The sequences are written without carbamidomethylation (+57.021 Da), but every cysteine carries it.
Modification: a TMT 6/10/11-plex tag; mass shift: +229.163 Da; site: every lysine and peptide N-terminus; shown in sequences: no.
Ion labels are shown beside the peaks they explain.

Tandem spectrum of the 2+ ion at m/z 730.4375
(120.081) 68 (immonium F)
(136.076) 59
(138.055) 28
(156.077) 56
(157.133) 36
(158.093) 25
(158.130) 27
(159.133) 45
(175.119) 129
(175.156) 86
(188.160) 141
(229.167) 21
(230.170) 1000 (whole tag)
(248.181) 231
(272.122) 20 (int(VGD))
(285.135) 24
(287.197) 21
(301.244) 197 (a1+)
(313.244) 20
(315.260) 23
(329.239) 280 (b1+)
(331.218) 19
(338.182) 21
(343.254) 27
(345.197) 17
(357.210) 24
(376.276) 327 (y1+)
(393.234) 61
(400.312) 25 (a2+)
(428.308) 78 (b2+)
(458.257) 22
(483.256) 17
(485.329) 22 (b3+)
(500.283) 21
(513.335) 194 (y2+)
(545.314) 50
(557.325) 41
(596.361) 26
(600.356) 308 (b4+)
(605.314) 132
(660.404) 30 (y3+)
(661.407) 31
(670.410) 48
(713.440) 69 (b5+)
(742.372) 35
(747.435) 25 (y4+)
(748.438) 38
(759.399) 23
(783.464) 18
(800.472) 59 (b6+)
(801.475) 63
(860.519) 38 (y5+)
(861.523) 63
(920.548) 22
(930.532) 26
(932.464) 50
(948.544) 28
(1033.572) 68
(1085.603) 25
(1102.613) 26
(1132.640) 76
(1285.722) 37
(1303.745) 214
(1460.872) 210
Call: VVGDISFHK
Chance of being right: 99%
Molecular formula: C62[13C]8H112N14[15N]2O17
Precursor error: +0.3 ppm
Order not fixed by the main ion series: none

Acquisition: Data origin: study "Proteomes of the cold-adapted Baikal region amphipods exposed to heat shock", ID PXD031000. Whole animals (pooled for small species); reduction with TCEP, alkylation with IAA, trypsin digestion and TMT 10-plex labelling on SP3 beads; nano-UPLC C18 150-min gradient, chip-based ESI, Q Exactive HCD. Sample conditions: organism: Eulimnogammarus verrucosus; material: whole body; mixed conditions: heat shock (24.6 °C, 24 h), control 6 °C before and after exposition, pooled reference. Cleaved with trypsin. Instrument: Q Exactive. Fragment m/z values are singly charged equivalents where a charge could be assigned, and as recorded otherwise.